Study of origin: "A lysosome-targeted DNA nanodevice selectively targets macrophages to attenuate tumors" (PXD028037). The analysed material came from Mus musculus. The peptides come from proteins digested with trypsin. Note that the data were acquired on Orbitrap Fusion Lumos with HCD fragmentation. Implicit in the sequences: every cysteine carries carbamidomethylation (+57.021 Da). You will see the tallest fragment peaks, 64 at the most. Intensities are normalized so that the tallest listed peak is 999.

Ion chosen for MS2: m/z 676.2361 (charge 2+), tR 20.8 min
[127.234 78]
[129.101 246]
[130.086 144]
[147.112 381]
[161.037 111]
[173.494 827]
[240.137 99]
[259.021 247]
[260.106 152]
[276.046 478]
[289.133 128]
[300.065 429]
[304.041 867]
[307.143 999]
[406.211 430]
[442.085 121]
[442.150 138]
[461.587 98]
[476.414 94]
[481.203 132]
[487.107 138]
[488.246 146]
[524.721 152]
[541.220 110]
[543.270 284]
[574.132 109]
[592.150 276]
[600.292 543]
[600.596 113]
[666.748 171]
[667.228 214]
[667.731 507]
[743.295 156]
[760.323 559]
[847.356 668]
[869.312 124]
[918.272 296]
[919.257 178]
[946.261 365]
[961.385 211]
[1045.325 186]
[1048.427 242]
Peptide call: no confident match